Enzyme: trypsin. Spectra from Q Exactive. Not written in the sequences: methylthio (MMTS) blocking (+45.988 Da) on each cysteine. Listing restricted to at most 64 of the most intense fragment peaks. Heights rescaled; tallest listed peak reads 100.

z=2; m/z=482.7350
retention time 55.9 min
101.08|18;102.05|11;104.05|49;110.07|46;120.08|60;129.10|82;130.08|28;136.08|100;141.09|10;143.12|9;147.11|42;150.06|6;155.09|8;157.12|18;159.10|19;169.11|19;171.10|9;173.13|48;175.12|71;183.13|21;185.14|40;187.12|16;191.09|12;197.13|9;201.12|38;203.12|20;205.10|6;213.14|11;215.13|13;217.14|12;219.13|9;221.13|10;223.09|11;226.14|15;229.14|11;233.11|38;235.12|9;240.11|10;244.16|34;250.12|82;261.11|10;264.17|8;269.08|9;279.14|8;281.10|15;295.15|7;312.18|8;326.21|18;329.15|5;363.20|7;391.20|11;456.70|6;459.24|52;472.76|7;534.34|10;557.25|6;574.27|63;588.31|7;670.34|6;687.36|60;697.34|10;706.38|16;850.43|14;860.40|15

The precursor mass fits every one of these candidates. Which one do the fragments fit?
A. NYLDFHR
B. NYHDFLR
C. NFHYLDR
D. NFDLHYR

Choice A, NYLDFHR. Matched b and y ions per candidate: 7 for A, 3 for B, 2 for C and 2 for D.

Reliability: 99%
Assignments:
110.07 → imm(H)
120.08 → imm(F)
136.08 → imm(Y)
175.12 → y1
250.12 → a2
295.15 → y2-NH3
312.18 → y2
363.20 → a3
391.20 → b3
459.24 → y3
557.25 → y4-NH3
574.27 → y4
670.34 → y5-NH3
687.36 → y5
850.43 → y6